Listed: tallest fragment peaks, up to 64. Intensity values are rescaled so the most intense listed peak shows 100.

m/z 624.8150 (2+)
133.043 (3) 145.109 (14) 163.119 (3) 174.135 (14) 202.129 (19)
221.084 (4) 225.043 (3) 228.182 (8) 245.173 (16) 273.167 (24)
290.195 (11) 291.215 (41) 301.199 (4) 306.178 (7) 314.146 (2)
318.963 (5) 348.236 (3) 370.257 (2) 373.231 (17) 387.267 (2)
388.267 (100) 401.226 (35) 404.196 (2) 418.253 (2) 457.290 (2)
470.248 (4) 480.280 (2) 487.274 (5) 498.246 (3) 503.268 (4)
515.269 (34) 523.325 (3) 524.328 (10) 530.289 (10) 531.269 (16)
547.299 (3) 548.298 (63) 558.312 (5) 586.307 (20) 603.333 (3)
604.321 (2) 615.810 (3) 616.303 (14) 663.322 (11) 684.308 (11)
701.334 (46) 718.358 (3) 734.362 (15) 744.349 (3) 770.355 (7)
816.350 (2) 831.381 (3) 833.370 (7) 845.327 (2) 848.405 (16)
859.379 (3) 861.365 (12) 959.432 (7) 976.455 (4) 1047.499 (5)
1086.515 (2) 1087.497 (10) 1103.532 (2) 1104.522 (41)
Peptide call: [iTRAQ4plex]-GAQNADC[Carbamidomethyl]PK[iTRAQ4plex], almost certain
Modified residues: an iTRAQ 4-plex tag on the N-terminus, carbamidomethylation on C7 and an iTRAQ 4-plex tag on K9
Elemental formula: C45[13C]6H85N15[15N]2O17S
Calculated mass: 1247.6172 Da
Precursor error: -1.4 ppm
Matched intensity: 79%
Cleavages seen: 8 of 8
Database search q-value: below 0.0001
From protein: Isoaspartyl peptidase/L-asparaginase (Asrgl1, Q8C0M9)
Location: 173-181
Protein's organism: Mus musculus
Measured neutral mass: 1247.615 Da
Residues the ladder does not order: none
Marked peaks:
133.043: Imm-C(cam)
145.109: intact tag
174.135: a1
202.129: b1
245.173: a2
273.167: b2
291.215: y1
314.146: internal-AQN
370.257: y2-H2O
373.231: a3
388.267: y2
401.226: b3
487.274: a4
498.246: b4-NH3
515.269: b4
530.289: y3-H2O
531.269: y3-NH3
548.298: y3
558.312: a5
586.307: b5
615.810: precursor-H2O++
616.303: precursor-NH3++
663.322: y4
684.308: b6-NH3
701.334: b6
734.362: y5
831.381: y6-NH3
833.370: a7
848.405: y6
861.365: b7
959.432: y7-NH3
976.455: y7
1047.499: y8

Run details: The sample was taken from Mus musculus. Cmtm4 knockout mice made by CRISPR-Cas9 show male infertility. Sperm proteins from pooled knockout and wild-type mice were compared by iTRAQ-labelled quantitative proteomics. Recorded for this sample: material: sperm; itraq mix: Cmtm4 knockout and wild type. Proteins were subjected to digestion with trypsin. Mass spectrometer used: Q Exactive.